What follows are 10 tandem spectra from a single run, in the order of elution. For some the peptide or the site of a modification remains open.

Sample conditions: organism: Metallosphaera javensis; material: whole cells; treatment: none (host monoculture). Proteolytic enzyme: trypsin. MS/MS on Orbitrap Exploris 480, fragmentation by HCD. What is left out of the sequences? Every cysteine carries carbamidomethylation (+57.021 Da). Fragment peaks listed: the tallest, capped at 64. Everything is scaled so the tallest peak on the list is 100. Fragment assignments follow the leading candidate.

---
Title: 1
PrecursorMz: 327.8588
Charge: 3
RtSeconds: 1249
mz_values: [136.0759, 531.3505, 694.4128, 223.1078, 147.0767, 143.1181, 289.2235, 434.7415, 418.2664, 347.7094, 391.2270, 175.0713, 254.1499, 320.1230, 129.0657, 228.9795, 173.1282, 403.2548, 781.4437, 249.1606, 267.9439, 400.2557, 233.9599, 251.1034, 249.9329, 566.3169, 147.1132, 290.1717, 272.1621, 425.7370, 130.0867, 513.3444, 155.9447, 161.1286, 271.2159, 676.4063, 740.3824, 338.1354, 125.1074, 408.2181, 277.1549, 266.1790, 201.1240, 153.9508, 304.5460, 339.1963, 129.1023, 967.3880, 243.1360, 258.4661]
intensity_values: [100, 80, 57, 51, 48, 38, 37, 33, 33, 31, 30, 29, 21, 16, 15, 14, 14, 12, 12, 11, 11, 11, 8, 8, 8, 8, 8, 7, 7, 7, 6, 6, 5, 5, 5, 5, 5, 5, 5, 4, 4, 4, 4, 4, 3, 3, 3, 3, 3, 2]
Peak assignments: 147.1132 -> y1 +K, 289.2235 -> y2 +K(+14.02), 418.2664 -> y3 +E, 531.3505 -> y4 +L, 266.1790 -> y4²⁺, 694.4128 -> y5 +Y, 347.7094 -> y5²⁺, 781.4437 -> y6 +S, 391.2270 -> y6²⁺, 434.7415 -> y7²⁺ +S, 201.1240 -> b2 +LS, 129.1023 -> y1-H2O, 130.0867 -> y1-NH3, 400.2557 -> y3-H2O, 513.3444 -> y4-H2O, 676.4063 -> y5-H2O, 339.1963 -> y5-NH3²⁺, 425.7370 -> y7-H2O²⁺, 173.1282 -> a2, 147.0767 -> internal SS-CO, 175.0713 -> internal SS, 223.1078 -> internal SY-CO, 243.1360 -> internal LE, 249.1606 -> internal YL-CO, 251.1034 -> internal SY, 254.1499 -> internal EK(+14.02)-H2O, 272.1621 -> internal EK(+14.02), 277.1549 -> internal YL, 320.1230 -> internal SSY-H2O, 338.1354 -> internal SSY, 136.0759 -> immonium Y
Proposed peptides:
- LSSYLEK(+14.02)K: probable
PTMs: methylation on K7
Monoisotopic mass: 980.5542 Da
Intensity explained: 81%
Bond coverage: 7 of 7

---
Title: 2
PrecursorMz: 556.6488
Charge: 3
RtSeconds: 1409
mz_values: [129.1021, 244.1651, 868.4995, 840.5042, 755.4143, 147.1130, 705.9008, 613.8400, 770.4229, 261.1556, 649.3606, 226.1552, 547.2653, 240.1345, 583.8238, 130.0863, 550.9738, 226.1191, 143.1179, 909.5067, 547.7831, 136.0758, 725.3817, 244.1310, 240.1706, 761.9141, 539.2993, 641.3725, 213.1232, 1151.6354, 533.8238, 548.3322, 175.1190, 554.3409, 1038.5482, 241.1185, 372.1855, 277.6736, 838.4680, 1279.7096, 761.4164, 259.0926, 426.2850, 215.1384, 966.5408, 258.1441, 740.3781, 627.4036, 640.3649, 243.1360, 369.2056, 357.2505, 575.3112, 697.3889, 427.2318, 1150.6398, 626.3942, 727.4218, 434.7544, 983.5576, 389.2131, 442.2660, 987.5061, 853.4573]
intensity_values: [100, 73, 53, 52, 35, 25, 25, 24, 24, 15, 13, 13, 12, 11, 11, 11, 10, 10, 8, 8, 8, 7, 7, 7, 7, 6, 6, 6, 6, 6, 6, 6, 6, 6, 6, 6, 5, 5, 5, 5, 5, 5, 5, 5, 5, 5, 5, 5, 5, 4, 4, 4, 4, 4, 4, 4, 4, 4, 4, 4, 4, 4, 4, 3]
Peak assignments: 147.1130 -> y1 +K, 261.1556 -> y2 +N, 389.2131 -> y3 +Q, 987.5061 -> y8, 613.8400 -> y10²⁺ +PK(+14.02), 649.3606 -> y11²⁺ +A, 705.9008 -> y12²⁺ +L, 770.4229 -> y13²⁺ +E, 258.1441 -> b2 +KE, 442.2660 -> b4 +LA, 583.8238 -> b10²⁺, 640.3649 -> b11²⁺ +I, 761.4164 -> b13²⁺ +QN, 129.1021 -> y1-H2O, 130.0863 -> y1-NH3, 244.1310 -> y2-NH3, 372.1855 -> y3-NH3, 243.1360 -> y4-NH3²⁺, 697.3889 -> y12-NH3²⁺, 761.9141 -> y13-NH3²⁺, 240.1345 -> b2-H2O, 241.1185 -> b2-NH3, 213.1232 -> b4-NH3²⁺, 575.3112 -> b10-NH3²⁺, 550.9738 -> prec-NH3³⁺, 725.3817 -> internal PK(+14.02)VQEE
Proposed peptides:
- KELAPK(+14.02)VQEEIQNK: favoured

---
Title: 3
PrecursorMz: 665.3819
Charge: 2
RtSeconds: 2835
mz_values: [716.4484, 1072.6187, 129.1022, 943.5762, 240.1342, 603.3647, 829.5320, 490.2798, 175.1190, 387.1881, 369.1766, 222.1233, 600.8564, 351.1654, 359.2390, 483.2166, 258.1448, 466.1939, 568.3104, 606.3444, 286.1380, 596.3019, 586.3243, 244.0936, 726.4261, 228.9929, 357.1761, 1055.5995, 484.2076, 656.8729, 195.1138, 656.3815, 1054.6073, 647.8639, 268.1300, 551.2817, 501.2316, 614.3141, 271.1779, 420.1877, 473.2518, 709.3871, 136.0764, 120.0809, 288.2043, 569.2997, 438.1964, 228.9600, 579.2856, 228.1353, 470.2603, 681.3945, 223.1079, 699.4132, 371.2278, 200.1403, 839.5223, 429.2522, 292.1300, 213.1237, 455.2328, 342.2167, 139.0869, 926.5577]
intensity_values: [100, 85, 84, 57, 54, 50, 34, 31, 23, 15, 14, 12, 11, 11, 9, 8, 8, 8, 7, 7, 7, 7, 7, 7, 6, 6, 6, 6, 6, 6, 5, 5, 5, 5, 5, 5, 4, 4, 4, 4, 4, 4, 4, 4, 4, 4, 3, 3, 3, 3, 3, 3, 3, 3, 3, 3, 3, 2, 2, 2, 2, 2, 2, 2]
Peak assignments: none
Proposed peptides: unknown

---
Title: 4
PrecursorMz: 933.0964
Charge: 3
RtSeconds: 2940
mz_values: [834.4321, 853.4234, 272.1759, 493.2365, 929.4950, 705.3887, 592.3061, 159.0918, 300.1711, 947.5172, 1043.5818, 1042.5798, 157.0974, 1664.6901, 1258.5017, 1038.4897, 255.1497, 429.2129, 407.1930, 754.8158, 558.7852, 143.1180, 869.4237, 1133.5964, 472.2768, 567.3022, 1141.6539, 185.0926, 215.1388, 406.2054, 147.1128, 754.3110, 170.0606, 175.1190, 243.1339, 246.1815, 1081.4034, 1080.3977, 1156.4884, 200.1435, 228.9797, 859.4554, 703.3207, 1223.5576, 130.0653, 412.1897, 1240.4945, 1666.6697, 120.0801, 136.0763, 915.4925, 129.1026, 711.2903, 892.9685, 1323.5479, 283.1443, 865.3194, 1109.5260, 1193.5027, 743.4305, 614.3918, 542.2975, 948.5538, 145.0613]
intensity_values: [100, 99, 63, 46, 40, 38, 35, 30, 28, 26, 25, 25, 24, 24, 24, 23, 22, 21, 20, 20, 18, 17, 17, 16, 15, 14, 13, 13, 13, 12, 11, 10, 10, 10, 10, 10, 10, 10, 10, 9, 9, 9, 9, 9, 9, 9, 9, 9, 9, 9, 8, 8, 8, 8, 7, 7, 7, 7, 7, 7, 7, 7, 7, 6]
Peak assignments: 147.1128 -> y1 +K, 246.1815 -> y2 +V, 472.2768 -> y4 +PE, 915.4925 -> y8, 185.0926 -> b2 +SP, 865.3194 -> b8, 1080.3977 -> b10 +TN, 1193.5027 -> b11 +L, 129.1026 -> y1-H2O, 157.0974 -> a2, 136.0763 -> immonium Y, 1081.4034 -> b10 M+1
Proposed peptides:
- SPDGSEYETNLENAM(+31.99)VIGEEKPEVK: uncertain

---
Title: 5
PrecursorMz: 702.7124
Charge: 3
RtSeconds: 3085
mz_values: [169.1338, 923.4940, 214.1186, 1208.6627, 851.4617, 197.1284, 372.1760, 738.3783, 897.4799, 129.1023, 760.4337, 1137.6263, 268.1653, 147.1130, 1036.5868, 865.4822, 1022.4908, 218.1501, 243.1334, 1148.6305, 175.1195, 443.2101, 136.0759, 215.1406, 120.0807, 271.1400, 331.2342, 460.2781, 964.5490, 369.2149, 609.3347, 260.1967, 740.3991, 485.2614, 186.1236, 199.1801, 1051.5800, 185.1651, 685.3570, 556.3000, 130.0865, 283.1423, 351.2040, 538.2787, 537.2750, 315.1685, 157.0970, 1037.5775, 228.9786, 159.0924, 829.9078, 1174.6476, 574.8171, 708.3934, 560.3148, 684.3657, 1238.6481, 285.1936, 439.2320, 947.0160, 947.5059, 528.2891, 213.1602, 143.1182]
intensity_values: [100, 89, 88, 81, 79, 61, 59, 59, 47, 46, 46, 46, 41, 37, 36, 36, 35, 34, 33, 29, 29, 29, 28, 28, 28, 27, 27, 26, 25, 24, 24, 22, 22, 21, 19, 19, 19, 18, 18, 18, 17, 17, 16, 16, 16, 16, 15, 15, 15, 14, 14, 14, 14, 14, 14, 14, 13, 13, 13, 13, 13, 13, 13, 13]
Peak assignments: none
Proposed peptides: unknown

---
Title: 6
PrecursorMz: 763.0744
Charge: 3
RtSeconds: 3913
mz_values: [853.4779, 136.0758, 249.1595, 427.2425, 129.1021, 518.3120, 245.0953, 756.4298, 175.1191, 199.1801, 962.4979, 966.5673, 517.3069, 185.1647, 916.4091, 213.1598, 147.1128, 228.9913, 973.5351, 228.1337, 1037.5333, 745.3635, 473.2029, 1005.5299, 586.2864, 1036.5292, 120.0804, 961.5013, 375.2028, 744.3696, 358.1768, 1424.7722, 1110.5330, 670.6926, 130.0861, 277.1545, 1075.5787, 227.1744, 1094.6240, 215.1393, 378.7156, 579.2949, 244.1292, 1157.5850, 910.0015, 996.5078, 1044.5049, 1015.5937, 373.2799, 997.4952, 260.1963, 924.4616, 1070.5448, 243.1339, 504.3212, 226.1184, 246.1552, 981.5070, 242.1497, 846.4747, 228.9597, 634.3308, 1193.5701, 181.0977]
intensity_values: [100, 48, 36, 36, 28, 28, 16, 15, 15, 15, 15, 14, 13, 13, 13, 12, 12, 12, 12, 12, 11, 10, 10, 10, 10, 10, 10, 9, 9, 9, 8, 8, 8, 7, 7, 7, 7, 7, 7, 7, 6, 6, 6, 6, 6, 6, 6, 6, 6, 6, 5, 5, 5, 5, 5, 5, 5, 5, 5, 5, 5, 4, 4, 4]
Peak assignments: 175.1191 -> y1 +R, 756.4298 -> y6, 378.7156 -> y6²⁺, 853.4779 -> y7 +P, 427.2425 -> y7²⁺, 966.5673 -> y8 +I, 1424.7722 -> y12, 1005.5299 -> y17²⁺, 670.6926 -> y17³⁺, 277.1545 -> b2 +YL, 634.3308 -> b5 +PM(+15.99)I, 973.5351 -> y17-CH4SO²⁺, 249.1595 -> a2, 199.1801 -> internal IL-CO, 215.1393 -> internal EI-CO, 227.1744 -> internal IL, 243.1339 -> internal EI, 244.1292 -> internal DK, 245.0953 -> internal PM(+15.99), 358.1768 -> internal LPM(+15.99), 473.2029 -> internal PM(+15.99)ID, 586.2864 -> internal PM(+15.99)IDI, 136.0758 -> immonium Y
Proposed peptides:
- YLPM(+15.99)IDISQDKIPPEILER at M+1: probable
PTMs: oxidation on M4
Monoisotopic mass: 2285.1977 Da
Intensity explained: 53%
Bond coverage: 7 of 18

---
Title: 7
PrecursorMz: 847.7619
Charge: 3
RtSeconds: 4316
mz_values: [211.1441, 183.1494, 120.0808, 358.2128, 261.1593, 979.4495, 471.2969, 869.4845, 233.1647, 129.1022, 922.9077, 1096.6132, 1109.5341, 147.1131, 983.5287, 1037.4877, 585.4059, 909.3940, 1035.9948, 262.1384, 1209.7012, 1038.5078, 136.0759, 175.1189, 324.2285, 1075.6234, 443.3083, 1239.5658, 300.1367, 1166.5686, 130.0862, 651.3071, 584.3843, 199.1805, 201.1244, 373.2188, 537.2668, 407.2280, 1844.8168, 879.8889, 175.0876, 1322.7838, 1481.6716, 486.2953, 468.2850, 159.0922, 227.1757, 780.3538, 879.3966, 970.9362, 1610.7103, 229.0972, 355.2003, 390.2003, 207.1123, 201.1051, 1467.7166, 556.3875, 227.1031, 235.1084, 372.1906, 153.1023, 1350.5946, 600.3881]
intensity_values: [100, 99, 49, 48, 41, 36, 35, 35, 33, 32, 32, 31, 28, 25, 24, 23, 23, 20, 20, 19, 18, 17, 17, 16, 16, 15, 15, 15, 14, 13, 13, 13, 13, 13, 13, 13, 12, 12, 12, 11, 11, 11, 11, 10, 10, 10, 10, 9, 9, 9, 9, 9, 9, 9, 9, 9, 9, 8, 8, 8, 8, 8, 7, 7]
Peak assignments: 147.1131 -> y1 +K, 262.1384 -> y2 +D, 390.2003 -> y3 +Q, 537.2668 -> y4 +F, 651.3071 -> y5 +N, 780.3538 -> y6 +E, 909.3940 -> y7 +E, 1037.4877 -> y8 +K, 1239.5658 -> y9 +W(+15.99), 1481.6716 -> y11 +NQ, 1610.7103 -> y12 +E, 879.3966 -> y13²⁺ +F, 1844.8168 -> y14 +S, 922.9077 -> y14²⁺, 979.4495 -> y15²⁺ +I, 1035.9948 -> y16²⁺ +I, 1109.5341 -> y17²⁺ +F, 211.1441 -> b2 +LP, 324.2285 -> b3 +I, 471.2969 -> b4 +F, 584.3843 -> b5 +I, 129.1022 -> y1-H2O, 130.0862 -> y1-NH3, 372.1906 -> y3-H2O, 1350.5946 -> y10-NH3, 970.9362 -> y15-NH3²⁺, 183.1494 -> a2, 556.3875 -> a5, 199.1805 -> internal II-CO, 201.1244 -> internal IS, 207.1123 -> internal SF-CO, 227.1757 -> internal II, 233.1647 -> internal IF-CO, 235.1084 -> internal SF, 261.1593 -> internal IF, 358.2128 -> internal PIF, 120.0808 -> immonium F, 159.0922 -> immonium W
Proposed peptides:
- LPIFIISFENQW(+15.99)KEENFQDK: probable
PTMs: oxidation on W12
Monoisotopic mass: 2540.2587 Da
Intensity explained: 70%
Bond coverage: 17 of 19

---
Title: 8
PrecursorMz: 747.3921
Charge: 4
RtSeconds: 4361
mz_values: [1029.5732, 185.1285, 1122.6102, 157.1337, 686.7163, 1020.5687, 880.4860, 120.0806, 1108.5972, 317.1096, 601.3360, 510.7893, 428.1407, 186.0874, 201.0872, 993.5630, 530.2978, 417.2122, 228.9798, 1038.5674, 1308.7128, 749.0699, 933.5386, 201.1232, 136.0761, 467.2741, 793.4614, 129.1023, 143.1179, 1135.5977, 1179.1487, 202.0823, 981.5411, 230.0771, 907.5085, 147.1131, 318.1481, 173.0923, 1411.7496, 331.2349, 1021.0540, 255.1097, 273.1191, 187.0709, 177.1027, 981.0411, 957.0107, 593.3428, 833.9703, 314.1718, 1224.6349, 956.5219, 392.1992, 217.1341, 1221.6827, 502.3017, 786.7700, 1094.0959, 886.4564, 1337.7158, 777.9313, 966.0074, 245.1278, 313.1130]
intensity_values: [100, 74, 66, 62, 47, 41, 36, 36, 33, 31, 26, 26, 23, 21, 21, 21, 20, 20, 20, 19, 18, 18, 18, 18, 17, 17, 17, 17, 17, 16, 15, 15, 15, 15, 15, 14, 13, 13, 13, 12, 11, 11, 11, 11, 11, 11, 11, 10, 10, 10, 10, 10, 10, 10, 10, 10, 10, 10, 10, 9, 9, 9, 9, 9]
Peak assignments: 147.1131 -> y1 +K, 933.5386 -> y8, 467.2741 -> y8²⁺, 1020.5687 -> y9 +S, 510.7893 -> y9²⁺, 1135.5977 -> y10 +D, 1411.7496 -> y12 +YL, 833.9703 -> y14²⁺ +LK(+14.02), 907.5085 -> y15²⁺ +F, 981.0411 -> y16²⁺ +F, 1029.5732 -> y17²⁺ +P, 686.7163 -> y17³⁺, 1094.0959 -> y18²⁺ +E, 1122.6102 -> y19²⁺ +G, 1179.1487 -> y20²⁺ +L, 185.1285 -> b2 +IA, 314.1718 -> b3 +E, 129.1023 -> y1-H2O, 1021.0540 -> y17-NH3²⁺, 157.1337 -> a2, 173.0923 -> internal AE-CO, 187.0709 -> internal GE, 201.0872 -> internal AE, 202.0823 -> internal SN, 217.1341 -> internal PF-CO, 230.0771 -> internal ND, 245.1278 -> internal PF, 317.1096 -> internal SND, 392.1992 -> internal PFF, 120.0806 -> immonium F, 136.0761 -> immonium Y, 981.5411 -> y16²⁺ M+1
Proposed peptides:
- IAESNDLGEPFFLK(+14.02)YLDSPASK(+14.02)EFLK: favoured
- IAESNDLGEPFFLK(+14.02)YLDSPASKE(+14.02)FLK: outside chance
These differ only in where the modification sits.

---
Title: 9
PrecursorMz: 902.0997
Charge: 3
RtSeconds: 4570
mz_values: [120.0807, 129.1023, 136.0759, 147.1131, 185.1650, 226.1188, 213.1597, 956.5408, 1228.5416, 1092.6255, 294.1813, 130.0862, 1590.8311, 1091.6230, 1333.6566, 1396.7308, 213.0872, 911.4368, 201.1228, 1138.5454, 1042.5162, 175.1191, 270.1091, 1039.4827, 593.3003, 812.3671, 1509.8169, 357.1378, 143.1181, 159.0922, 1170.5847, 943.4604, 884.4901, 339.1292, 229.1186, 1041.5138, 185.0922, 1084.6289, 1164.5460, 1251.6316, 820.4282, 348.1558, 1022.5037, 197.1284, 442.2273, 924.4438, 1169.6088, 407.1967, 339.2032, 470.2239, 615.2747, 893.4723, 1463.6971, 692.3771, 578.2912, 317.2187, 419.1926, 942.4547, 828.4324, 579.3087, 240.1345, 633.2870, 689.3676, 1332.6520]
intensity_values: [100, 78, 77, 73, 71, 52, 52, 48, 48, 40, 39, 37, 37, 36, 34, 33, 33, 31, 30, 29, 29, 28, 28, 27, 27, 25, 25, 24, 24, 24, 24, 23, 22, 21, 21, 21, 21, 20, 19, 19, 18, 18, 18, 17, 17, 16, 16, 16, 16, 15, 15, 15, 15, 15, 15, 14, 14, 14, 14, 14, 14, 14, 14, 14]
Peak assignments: 147.1131 -> y1 +K, 407.1967 -> y3 +ME, 593.3003 -> y5 +SV, 924.4438 -> y8 +TMV, 1039.4827 -> y9 +D, 1138.5454 -> y10 +V, 1251.6316 -> y11 +L, 812.3671 -> b6, 911.4368 -> b7 +V, 1228.5416 -> b10 +MAD, 129.1023 -> y1-H2O, 130.0862 -> y1-NH3, 1164.5460 -> b10-CH4SO, 339.2032 -> internal PQL, 419.1926 -> internal TMVS, 136.0759 -> immonium Y
Proposed peptides:
- MYK(+14.02)LM(+15.99)DVMADPQLVDTMVSVMEK: favoured
- M(+15.99)YK(+14.02)LMDVMADPQLVDTMVSVMEK: outside chance
- M(+15.99)YKLMD(+14.02)VMADPQLVDTMVSVMEK: outside chance
These differ only in where the modification sits.

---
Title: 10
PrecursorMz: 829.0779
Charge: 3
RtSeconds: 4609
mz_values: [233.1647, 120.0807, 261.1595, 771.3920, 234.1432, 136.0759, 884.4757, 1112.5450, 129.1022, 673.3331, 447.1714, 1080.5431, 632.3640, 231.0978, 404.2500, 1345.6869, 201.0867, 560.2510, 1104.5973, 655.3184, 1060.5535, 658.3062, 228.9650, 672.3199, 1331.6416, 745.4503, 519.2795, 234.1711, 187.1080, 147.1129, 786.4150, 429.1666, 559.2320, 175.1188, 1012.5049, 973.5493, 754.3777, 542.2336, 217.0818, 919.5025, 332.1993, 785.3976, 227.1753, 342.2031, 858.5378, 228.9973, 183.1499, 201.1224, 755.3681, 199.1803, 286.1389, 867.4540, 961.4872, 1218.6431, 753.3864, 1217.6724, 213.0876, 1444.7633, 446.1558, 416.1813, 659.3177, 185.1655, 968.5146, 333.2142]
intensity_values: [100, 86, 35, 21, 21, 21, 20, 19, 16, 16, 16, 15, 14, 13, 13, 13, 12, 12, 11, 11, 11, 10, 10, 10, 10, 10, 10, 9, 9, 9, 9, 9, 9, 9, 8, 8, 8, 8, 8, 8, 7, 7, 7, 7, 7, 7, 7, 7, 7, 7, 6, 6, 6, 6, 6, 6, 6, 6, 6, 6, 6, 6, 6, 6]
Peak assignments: 147.1129 -> y1 +K, 234.1432 -> y2 +S, 333.2142 -> y3 +V, 404.2500 -> y4 +A, 519.2795 -> y5 +D, 632.3640 -> y6 +I, 745.4503 -> y7 +I, 858.5378 -> y8 +I, 973.5493 -> y9 +D, 1104.5973 -> y10 +M, 1217.6724 -> y11 +I, 1012.5049 -> y18²⁺, 1112.5450 -> y20²⁺ +AE, 261.1595 -> b2 +FI, 332.1993 -> b3 +A, 129.1022 -> y1-H2O, 1080.5431 -> y20-CH4SO²⁺, 233.1647 -> a2, 187.1080 -> internal VS, 199.1803 -> internal II-CO, 201.0867 -> internal AE, 217.0818 -> internal ES, 227.1753 -> internal II, 286.1389 -> internal DAV, 342.2031 -> internal DII, 120.0807 -> immonium F
Proposed peptides:
- FIAESEAEM(+15.99)N(+0.98)KIMDIIIDAVSK at M+1: probable
PTMs: oxidation on M9 and deamidation on N10
Monoisotopic mass: 2483.2175 Da
Intensity explained: 56%
Bond coverage: 14 of 21